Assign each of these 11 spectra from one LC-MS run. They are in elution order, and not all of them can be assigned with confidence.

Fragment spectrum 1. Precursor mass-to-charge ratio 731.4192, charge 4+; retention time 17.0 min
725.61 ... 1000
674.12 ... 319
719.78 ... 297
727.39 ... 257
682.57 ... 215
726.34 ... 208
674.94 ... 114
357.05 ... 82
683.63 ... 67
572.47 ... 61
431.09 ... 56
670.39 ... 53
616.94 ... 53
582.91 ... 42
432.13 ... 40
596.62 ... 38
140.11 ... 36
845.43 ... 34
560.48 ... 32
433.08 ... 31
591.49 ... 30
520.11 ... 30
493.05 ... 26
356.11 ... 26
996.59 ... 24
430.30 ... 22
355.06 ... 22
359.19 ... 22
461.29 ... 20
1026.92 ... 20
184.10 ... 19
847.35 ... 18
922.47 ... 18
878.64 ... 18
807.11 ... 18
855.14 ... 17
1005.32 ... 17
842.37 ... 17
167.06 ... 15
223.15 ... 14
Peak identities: none made
First choice: no reliable match

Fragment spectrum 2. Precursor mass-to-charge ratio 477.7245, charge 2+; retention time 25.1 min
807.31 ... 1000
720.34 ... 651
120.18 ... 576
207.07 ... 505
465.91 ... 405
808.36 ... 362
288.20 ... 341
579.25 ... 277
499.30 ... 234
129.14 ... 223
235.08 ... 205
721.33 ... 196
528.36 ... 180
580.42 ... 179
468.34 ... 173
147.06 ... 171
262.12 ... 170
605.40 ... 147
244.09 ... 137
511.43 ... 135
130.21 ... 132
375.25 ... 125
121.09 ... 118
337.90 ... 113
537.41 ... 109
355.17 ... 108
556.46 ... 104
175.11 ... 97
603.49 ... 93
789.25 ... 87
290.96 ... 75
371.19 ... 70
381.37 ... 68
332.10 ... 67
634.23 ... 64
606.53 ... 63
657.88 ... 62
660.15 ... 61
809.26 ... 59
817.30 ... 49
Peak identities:
147.06: y1
262.12: y2
375.25: y3
720.34: y6
807.31: y7
235.08: b2
129.14: y1-H2O
244.09: y2-H2O
207.07: a2
721.33: y6 isotope
First choice: FSSEELDK
Conf.: 85%
Modifications: none | Calculated mass: 953.4342 Da | Order not shown by the fragments: S3-E5

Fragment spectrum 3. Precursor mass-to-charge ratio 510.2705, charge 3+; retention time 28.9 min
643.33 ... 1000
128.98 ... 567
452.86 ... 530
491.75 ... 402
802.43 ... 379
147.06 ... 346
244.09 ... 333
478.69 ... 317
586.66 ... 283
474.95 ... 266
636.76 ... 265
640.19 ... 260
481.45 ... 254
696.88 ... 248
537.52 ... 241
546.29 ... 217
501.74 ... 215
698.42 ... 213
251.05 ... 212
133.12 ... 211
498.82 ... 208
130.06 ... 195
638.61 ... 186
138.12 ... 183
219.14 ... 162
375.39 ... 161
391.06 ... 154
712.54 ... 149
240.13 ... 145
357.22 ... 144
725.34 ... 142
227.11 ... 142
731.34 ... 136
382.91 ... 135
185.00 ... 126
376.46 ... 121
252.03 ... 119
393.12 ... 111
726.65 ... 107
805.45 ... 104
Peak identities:
147.06: y1
138.12: y2 2+
546.29: y5
731.34: y7
537.52: y10 2+
643.33: y12 2+
244.09: b2
357.22: b3
128.98: y1-H2O
227.11: b2-NH3
First choice: DQLVNDIGKPSSQK
Conf.: 98%
Modifications: none | Calculated mass: 1527.7893 Da | Order not shown by the fragments: D1-Q2, N5-I7, G8-K9, P10-S12

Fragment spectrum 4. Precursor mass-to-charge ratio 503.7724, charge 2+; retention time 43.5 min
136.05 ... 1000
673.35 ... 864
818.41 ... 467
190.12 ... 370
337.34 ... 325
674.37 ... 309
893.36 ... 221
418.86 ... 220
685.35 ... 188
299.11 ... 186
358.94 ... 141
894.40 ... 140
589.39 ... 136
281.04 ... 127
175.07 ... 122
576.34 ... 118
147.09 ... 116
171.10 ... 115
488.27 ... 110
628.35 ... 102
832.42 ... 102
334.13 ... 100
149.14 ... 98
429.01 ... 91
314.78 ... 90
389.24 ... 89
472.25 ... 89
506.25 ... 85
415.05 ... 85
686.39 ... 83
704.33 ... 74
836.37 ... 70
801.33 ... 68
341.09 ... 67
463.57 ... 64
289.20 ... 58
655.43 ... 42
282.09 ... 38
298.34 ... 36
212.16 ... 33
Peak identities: none made
First choice: unidentified

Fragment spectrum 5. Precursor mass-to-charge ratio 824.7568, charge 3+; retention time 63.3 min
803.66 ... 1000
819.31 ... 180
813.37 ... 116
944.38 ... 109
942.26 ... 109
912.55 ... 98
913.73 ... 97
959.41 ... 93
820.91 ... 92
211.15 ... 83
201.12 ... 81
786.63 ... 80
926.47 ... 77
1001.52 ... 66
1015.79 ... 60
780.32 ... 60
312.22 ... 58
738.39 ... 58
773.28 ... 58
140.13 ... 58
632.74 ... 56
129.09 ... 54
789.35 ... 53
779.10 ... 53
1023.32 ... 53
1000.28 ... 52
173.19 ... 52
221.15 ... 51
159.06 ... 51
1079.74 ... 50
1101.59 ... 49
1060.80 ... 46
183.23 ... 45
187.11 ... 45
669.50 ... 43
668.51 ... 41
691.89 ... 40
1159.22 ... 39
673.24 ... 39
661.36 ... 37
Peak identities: none made
First choice: unassigned

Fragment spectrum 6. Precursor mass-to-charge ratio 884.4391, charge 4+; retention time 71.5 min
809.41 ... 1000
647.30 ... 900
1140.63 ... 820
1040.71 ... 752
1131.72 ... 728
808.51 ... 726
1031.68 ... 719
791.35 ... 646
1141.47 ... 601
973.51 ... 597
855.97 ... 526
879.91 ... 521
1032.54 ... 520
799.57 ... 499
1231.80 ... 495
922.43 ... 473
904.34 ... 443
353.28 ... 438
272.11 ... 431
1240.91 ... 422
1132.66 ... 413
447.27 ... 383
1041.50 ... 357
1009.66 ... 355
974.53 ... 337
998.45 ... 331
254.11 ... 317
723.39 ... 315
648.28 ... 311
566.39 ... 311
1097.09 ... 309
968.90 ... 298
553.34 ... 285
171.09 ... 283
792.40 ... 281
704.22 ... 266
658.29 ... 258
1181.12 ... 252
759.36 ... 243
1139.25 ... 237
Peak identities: none made
First choice: no reliable match

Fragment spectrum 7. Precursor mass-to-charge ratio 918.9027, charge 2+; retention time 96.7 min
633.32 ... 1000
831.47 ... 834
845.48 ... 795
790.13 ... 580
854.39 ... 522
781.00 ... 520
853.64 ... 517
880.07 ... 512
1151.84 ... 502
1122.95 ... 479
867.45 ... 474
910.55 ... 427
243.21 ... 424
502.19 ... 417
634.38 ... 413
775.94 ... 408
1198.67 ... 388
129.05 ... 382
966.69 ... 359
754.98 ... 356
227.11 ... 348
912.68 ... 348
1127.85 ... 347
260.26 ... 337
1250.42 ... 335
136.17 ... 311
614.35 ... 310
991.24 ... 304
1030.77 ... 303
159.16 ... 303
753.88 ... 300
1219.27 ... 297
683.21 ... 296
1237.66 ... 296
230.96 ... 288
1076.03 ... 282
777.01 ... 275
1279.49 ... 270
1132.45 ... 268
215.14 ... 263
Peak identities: none made
First choice: no reliable match

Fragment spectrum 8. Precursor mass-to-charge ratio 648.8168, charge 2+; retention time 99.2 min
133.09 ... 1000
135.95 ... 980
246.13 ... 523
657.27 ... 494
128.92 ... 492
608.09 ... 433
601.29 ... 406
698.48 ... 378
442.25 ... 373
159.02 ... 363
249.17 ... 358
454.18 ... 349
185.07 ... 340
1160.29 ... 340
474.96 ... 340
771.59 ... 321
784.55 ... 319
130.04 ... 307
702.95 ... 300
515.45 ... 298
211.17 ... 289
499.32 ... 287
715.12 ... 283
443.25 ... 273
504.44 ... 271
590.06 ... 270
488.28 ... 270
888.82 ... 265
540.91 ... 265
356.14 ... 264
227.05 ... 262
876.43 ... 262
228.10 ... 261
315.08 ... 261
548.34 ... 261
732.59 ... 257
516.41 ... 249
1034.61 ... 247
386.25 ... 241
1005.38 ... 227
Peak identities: none made
First choice: none found

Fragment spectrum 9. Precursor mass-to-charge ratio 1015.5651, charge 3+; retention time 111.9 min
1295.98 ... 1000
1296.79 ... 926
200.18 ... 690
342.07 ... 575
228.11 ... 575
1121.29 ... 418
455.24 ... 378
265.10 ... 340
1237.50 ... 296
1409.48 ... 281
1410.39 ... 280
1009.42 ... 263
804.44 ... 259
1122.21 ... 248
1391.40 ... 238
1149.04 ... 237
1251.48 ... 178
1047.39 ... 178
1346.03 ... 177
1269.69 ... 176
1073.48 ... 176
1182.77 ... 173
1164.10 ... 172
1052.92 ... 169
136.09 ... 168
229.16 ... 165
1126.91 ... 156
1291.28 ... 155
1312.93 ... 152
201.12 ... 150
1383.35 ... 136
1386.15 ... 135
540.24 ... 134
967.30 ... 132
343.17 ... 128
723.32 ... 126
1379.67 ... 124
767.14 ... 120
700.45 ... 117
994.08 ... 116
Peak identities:
265.10: y2
804.44: y7
1182.77: y21 2+
1295.98: y23 2+
1409.48: y25 2+
228.11: b2
342.07: b3
455.24: b4
1121.29: b20 2+
200.18: a2
First choice: NINLPEIPRNINIGDLNIKVPNLSQFV
Conf.: 90%
Modifications: none | Calculated mass: 3043.6819 Da | Order not shown by the fragments: N1-I2, P5-E6, I7-V20, P21-Q25, F26-V27

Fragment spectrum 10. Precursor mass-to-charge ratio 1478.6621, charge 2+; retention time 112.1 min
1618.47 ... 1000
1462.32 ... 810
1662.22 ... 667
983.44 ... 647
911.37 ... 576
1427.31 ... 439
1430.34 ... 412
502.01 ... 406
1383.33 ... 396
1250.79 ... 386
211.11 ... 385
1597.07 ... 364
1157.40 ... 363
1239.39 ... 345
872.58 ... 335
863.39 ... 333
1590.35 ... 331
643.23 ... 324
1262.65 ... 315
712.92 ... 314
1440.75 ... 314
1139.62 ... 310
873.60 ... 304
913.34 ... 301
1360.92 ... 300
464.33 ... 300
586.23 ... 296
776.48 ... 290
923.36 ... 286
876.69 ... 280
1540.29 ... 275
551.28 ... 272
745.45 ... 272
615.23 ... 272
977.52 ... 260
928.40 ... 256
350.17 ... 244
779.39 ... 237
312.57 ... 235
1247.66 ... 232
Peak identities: none made
First choice: no reliable match

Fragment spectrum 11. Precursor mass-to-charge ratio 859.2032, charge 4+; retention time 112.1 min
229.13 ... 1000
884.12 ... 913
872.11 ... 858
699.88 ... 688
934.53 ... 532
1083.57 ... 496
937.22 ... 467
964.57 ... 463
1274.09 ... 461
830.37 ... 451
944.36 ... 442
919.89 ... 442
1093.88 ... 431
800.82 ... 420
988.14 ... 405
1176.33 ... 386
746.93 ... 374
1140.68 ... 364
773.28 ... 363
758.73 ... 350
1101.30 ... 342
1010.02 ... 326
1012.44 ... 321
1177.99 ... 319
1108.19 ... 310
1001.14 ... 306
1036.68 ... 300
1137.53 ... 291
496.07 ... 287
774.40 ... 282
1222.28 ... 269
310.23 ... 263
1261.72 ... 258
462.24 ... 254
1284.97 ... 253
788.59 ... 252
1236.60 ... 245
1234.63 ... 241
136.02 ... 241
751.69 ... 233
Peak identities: none made
First choice: not identified

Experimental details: Organism of origin: Mus musculus. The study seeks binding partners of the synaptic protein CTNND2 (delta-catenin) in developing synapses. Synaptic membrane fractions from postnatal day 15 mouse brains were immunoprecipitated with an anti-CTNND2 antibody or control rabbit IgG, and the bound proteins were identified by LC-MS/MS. Sample details: strain: Swiss; material: brain synaptic membrane fraction; time: postnatal day 15. Enzymatic digestion was performed using trypsin. Setup: Orbitrap Fusion, HCD. MS2 resolution: low (0.5 m/z tolerance).